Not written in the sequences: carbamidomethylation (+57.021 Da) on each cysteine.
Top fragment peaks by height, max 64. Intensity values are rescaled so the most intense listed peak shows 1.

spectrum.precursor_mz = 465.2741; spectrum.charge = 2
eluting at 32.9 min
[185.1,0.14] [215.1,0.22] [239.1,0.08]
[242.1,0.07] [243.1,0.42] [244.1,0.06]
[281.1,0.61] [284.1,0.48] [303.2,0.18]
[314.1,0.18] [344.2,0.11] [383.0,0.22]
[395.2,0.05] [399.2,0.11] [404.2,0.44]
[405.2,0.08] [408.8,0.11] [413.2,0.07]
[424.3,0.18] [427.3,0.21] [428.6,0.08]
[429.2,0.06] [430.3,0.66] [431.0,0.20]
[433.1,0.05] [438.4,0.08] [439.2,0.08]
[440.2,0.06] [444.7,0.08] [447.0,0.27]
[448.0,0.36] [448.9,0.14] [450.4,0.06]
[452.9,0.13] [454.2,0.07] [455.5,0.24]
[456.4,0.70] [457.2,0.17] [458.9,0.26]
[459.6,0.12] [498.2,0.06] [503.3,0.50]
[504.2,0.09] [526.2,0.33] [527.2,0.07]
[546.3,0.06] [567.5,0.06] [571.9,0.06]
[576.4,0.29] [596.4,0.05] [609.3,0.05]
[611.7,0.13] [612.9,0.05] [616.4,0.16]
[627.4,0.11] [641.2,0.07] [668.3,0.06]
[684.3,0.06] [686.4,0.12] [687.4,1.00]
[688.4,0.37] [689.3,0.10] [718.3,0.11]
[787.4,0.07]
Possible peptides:
  LEALVTGAR | very high, 99%
Chemical formula: C40H72N12O13 | Theoretical neutral mass: 928.5342 Da | Precursor mass error: -0.6 ppm | Explained intensity: 46% | Precursor neutral mass: 928.534 Da | Stretches of unproven order: A8-R9
Explained peaks: a2+ = 215.1, b2+ = 243.1, y3+ = 303.2, b3+ = 314.1, y7++ = 344.2, a4+ = 399.2, y4+ = 404.2, y4+ iso1 = 405.2, y8++ = 408.8, b4+ = 427.3, p-H2O++ = 456.4, y5+ = 503.3, y5+ iso1 = 504.2, b5+ = 526.2, b5+ iso1 = 527.2, b6-H2O+ = 609.3, y6+ = 616.4, b6+ = 627.4, b7+ = 684.3, y7+ = 687.4, y7+ iso1 = 688.4

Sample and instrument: Proteins were digested with trypsin. Fragmentation method: CID. Fragments were measured at unit resolution, so match them within 0.5 m/z.